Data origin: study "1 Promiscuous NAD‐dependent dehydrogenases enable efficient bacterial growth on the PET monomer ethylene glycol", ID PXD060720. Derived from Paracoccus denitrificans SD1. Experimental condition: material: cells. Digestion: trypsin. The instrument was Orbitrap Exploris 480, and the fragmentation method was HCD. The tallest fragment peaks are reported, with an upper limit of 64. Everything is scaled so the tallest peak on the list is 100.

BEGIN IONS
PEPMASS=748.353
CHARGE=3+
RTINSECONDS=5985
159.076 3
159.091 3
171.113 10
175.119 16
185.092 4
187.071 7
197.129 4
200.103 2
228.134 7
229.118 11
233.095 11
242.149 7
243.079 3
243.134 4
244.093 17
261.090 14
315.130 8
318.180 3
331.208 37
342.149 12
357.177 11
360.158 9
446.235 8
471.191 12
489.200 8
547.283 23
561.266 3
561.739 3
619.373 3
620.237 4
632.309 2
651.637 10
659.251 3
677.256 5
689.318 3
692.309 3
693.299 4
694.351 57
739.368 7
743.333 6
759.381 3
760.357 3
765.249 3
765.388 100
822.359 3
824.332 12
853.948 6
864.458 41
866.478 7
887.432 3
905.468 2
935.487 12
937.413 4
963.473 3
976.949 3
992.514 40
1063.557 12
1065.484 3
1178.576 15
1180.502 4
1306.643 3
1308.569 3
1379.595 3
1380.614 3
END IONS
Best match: EMVEMGFLQDAGAVAFTDGVR
Estimated confidence: near certain
Lower-ranked matches: none
Molecular formula: C97H151N25O32S2; Calculated monoisotopic mass: 2242.0398 Da; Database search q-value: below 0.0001; Source protein: Dihydroorotase (Pden_2554, A1B547); Residues: 132-152; Precursor neutral mass: 2242.037 Da; Order taken from the database: E1-M2, G19-V20
Explained peaks:
y1+ 175.119
y3+ 331.208
y4+ 446.235
y5+ 547.283
y6+ 694.351
y7+ 765.388
y8+ 864.458
y9+ 935.487
y10+ 992.514
y11+ 1063.557
y12+ 1178.576
y13+ 1306.643
b2+ 261.090
b3+ 360.158
b4+ 489.200
b5+ 620.237
b6+ 677.256
b7+ 824.332
b8+ 937.413
b9+ 1065.484
b10+ 1180.502
b12+ 1308.569
b13+ 1379.595
b2-H2O+ 243.079
b3-H2O+ 342.149
b4-H2O+ 471.191
b6-H2O+ 659.251
a2+ 233.095
int DA-CO 159.076
int AV 171.113
int DA 187.071
int AGA 200.103
int GAV 228.134
int VE 229.118
int LQ 242.149
int QD 244.093
int QDA 315.130
int GFL 318.180
int LQD 357.177